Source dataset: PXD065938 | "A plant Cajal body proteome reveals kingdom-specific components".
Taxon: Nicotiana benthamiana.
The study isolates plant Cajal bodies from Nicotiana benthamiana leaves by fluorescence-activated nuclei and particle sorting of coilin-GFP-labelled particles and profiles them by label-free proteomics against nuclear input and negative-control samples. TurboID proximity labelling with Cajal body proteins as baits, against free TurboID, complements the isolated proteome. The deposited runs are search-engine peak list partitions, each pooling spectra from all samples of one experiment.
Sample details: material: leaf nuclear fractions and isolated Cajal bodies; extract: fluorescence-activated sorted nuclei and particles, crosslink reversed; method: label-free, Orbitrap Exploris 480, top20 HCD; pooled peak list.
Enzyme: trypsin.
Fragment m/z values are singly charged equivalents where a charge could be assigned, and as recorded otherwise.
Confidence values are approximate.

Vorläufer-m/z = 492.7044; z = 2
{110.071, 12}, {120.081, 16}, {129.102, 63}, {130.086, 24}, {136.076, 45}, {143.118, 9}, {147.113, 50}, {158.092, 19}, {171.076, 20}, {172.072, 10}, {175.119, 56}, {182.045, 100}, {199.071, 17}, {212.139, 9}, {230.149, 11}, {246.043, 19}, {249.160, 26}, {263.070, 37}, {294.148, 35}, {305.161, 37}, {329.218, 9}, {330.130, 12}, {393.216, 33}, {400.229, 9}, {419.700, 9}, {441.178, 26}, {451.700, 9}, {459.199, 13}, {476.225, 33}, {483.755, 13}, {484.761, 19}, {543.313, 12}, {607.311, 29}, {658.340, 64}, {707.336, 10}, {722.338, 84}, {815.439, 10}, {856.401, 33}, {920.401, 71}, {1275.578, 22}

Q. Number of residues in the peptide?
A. 8 residues long.

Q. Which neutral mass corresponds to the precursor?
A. 983.394 Da; that is (m/z − 1.00728) times 2.

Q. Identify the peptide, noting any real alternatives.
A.
* DM[Oxidation]DDVVM[Oxidation]K [firm, 99%]

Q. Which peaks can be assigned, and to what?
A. 722.338 = y6, 658.340 = y6-CH4SO, 129.102 = y1-H2O, 147.113 = y1, 263.070 = b2, 294.148 = y2, 393.216 = y3, 607.311 = y5, 130.086 = y1-NH3, 199.071 = b2-CH4SO, 330.130 = int DDV, 543.313 = y5-CH4SO, 230.149 = y2-CH4SO, 329.218 = y3-CH4SO

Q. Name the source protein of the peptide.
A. Importin subunit beta-1-like (LOC104232625, A0A1U7X3B9, Nicotiana sylvestris), residues 805 to 812 (other genes whose proteins hold it: 4).